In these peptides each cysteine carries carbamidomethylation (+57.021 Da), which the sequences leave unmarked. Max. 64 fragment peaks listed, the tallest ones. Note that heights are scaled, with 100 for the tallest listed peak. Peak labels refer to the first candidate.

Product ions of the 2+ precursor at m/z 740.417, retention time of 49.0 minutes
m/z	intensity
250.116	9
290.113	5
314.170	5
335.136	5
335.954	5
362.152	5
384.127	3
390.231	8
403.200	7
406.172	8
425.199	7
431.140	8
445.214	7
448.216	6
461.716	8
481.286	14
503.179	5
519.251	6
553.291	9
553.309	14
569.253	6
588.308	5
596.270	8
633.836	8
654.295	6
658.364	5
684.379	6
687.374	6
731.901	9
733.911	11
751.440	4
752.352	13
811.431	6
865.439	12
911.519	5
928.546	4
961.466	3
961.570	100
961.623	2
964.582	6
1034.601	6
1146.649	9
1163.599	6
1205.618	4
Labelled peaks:
390.231: y3 +DKK
553.291: y4 +Y
751.440: y6 +VV
961.570: y8 +PI
481.286: y8(2+)
1146.649: y10 +NA
448.216: b4
519.251: b5 +A
1205.618: b11
811.431: b8-NH3
658.364: b12-H2O(2+)
731.901: p-NH3(2+)
335.136: int. GYN
406.172: int. GYNA
Putative IDs:
  LGYNAPIVVYDKK [firm]
Molecular formula: C70H110N16O19
Monoisotopic mass: 1478.8133 Da
Explained intensity: 49%
Bond coverage: 7 of 12
Neutral mass: 1478.819 Da
Order taken from the database: L1-Y3, P6-I7

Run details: organism=Flavobacterium johnsoniae. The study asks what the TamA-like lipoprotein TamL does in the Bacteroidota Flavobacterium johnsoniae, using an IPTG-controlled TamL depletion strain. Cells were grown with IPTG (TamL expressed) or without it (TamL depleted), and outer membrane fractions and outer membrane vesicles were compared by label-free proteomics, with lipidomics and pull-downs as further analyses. Protein digestion was performed with trypsin. Note that the instrument was timsTOF Pro.